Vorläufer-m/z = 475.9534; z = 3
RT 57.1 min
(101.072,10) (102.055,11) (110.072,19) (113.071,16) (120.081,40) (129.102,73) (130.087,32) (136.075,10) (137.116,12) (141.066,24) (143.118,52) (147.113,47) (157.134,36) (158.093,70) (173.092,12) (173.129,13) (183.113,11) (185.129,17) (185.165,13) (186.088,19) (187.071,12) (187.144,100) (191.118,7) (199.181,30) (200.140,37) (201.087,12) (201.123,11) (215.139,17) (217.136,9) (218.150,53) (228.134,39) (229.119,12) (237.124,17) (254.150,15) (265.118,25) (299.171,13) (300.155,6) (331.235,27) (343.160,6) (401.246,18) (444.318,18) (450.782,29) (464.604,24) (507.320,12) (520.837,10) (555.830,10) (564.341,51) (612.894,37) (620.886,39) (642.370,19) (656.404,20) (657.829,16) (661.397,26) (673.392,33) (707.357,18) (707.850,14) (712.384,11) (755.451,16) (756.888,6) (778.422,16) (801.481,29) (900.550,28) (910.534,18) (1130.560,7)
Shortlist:
1. NALNIVKNDLIAK (confidence 99%)
PTMs: none
Explained intensity: 45%
Cleavages seen: 11 of 12
Source protein: C-Jun-amino-terminal kinase-interacting protein 4 (SPAG9, O60271)
Residues: 425-437
Species: Homo sapiens
Order not fixed by the main ion series: N8-D9
Assignments: 129.102 is y1-18, 158.093 is a2, 218.150 is y2, 564.341 is y10^2+, 147.113 is y1, 620.886 is y11^2+, 200.140 is y2-18, 673.392 is y6, 130.087 is y1-17, 801.481 is y7, 450.782 is y8^2+, 900.550 is y8, 331.235 is y3, 656.404 is y12^2+, 186.088 is b2, 444.318 is y4, 401.246 is y7^2+, 299.171 is b3, 507.320 is y9^2+, 201.123 is y2-17, 555.830 is y10-17^2+, 343.160 is int(NDL)

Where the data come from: The sample material stems from Homo sapiens. Sample conditions: extract: whole proteome; method: triplex SILAC (light/medium/heavy), basic reversed-phase fractionation, Q Exactive; silac mix: light DMSO, medium lenalidomide 1 uM, heavy lenalidomide 10 uM; fraction: 11. Proteolysis: trypsin. Spectra were acquired by HCD fragmentation.